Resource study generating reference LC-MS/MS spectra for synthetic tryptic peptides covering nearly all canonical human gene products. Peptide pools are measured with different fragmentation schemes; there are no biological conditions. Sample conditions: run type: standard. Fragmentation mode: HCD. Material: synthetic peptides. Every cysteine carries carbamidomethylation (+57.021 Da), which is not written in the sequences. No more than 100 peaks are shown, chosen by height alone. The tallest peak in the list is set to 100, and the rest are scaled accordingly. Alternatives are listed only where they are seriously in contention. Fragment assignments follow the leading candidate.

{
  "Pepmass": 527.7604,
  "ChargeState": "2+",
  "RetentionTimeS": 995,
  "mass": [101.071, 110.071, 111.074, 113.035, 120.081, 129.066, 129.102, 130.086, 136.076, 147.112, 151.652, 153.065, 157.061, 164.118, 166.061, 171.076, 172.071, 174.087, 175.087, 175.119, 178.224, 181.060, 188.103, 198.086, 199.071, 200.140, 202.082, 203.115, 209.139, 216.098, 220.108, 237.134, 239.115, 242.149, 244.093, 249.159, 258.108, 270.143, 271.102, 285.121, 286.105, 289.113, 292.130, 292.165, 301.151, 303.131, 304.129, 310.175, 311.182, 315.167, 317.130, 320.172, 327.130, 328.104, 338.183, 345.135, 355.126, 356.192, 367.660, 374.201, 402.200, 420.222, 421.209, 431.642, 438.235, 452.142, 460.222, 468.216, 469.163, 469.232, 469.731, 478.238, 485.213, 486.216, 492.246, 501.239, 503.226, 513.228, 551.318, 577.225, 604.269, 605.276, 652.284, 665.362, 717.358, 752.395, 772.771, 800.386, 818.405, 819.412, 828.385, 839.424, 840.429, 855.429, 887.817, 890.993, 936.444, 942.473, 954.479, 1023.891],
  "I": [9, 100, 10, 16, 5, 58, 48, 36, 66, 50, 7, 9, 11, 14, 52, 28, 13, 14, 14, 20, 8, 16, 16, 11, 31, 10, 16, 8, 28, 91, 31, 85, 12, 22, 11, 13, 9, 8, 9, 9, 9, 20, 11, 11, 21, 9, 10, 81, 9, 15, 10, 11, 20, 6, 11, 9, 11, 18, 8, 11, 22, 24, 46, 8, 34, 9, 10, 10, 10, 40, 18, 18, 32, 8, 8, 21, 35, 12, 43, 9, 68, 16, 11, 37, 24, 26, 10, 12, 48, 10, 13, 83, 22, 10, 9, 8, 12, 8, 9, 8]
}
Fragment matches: 147.112 y1 +K, 310.175 y2 +Y, 438.235 y3 +Q, 551.318 y4 +L, 665.362 y5 +N, 752.395 y6 +S, 839.424 y7 +S, 420.222 y7(2+), 216.098 b2 +TN, 303.131 b3 +S, 129.102 y1-18, 130.086 y1-17, 292.165 y2-18, 421.209 y3-17, 936.444 y8-17, 198.086 b2-18, 199.071 b2-17, 285.121 b3-18, 286.105 b3-17, 188.103 a2, 271.102 int. NSS-18, 289.113 int. NSS, 315.167 int. SNL, 356.192 int. NLQ, 402.200 int. SSNL, 101.071 immonium Q, 136.076 immonium Y, 311.182 y2 13C, 840.429 y7 13C
Peptide call: TNSSNLQYK - 0.99
Mods: none | Chemical formula: C44H71N13O17 | Intensity explained: 41% | Precursor neutral mass: 1053.506 Da | Order not fixed by the main ion series: T1-N2